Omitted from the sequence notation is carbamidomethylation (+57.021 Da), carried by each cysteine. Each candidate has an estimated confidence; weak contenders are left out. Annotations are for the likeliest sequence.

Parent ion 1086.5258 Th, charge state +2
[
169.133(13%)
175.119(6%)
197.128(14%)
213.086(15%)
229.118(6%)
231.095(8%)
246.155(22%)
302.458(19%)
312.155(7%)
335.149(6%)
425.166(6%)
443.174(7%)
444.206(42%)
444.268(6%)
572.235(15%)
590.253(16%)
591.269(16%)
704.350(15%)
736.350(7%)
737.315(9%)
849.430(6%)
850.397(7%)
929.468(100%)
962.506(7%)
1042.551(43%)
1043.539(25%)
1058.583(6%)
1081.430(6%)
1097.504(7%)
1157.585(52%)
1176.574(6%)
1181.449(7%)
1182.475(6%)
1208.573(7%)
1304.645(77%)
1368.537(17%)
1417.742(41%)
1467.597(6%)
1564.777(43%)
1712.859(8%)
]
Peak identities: {"175.12": "y1 +R", "246.16": "y2 +A", "591.27": "y5 +TED", "704.35": "y6 +L", "929.47": "y8 +PQ", "1042.55": "y9 +L", "1157.59": "y10 +D", "1304.65": "y11 +F", "1417.74": "y12 +L", "1564.78": "y13 +F", "231.10": "b2 +ET", "213.09": "b2-H2O", "443.17": "b4-H2O", "590.25": "b5-H2O", "737.32": "b6-H2O", "850.40": "b7-H2O", "229.12": "internal DL"}
Likeliest peptide: ETETFFLFDLPQLTEDAR
Match confidence: firm, 99%
Mass error: -2.4 ppm
Matched intensity: 66%
Cleavages seen: 11 of 17
Species: Nasonia vitripennis
Residues whose order the peaks leave open: E1-T2, E3-F5, P11-Q12, T14-D16

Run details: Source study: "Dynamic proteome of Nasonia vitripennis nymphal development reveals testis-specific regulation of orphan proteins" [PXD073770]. The sample comes from Nasonia vitripennis. The peptides come from proteins digested with trypsin. Spectrometer: Q Exactive HF.